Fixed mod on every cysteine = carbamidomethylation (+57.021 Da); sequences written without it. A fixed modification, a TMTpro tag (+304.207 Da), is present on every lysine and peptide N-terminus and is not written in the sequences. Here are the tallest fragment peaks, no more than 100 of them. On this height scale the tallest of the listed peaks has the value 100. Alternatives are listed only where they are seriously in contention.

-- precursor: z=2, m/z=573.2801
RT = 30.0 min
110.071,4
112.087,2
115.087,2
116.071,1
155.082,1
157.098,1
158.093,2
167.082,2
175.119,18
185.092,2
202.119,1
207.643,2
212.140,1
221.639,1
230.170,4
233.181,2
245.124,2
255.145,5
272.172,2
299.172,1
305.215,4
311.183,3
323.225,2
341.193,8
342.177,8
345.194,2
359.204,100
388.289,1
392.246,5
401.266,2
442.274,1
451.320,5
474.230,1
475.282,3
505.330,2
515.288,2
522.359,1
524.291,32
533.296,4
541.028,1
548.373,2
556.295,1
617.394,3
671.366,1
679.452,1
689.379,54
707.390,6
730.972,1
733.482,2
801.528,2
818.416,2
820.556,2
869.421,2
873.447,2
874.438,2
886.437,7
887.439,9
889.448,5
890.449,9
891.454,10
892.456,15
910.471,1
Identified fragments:
175.12,y1
359.20,y3
474.23,y4
392.25,b1
505.33,b2
158.09,y1-NH3
245.12,y2-NH3
341.19,y3-H2O
342.18,y3-NH3
689.38,b4-H3PO4
524.29,precursor-H3PO4²⁺
157.10,internal PS-CO
167.08,internal PS-H2O
185.09,internal PS
112.09,immonium R-NH3
305.22,whole tag
What it could be:
* SLS[Phospho]DPSR, probability 0.95
Chemical formula: C38[13C]7H78N11[15N]2O19P
Theoretical neutral mass: 1144.5450 Da
Precursor mass error: +0.6 ppm
Intensity explained: 64%
Cleavages seen: 5 of 6
Source protein: Rho guanine nucleotide exchange factor 17 (ARHGEF17, Q96PE2)
Residues whose order the peaks leave open: P5-S6

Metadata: The sample was obtained from Homo sapiens. Sample details: strain: HEC-50B; material: cells; time: 12 days culture; extract: phosphopeptides (Fe-NTA enrichment); mixed conditions: wild type and MAPK14 knockout, 2D monolayer and 3D spheroid; fraction: 4. Digestion protease: trypsin. The instrument in this experiment was Orbitrap Exploris 480; ions were fragmented by HCD.